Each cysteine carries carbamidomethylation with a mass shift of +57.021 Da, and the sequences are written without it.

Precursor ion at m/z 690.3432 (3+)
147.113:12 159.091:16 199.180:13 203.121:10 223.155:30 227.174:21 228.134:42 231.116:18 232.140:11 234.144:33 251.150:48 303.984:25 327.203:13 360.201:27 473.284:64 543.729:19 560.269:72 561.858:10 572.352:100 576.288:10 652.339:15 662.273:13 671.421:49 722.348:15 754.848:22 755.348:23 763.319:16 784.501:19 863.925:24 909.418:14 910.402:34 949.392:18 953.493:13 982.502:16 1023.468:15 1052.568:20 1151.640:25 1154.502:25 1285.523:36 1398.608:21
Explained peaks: 232.14 y2 +GR | 360.20 y3 +Q | 473.28 y4 +L | 572.35 y5 +V | 671.42 y6 +V | 784.50 y7 +L | 1285.52 b11 | 1398.61 b12 +L | 159.09 immonium W
Interpretation: GTWESHPETMELVVLQGR (probable)
Molecular formula: C90H141N25O29S; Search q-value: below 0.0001; Protein match: Guanine nucleotide-binding protein-like 1 (GNL1, A0A3Q1MEA6); Organism: Bos taurus; Residues the ladder does not order: G1-E11, G17-R18

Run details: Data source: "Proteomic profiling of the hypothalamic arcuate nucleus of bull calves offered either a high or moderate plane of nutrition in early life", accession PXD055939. This sample is of Bos taurus origin. The proteins underwent trypsin digestion. The instrument was Q Exactive HF, and the fragmentation method was HCD.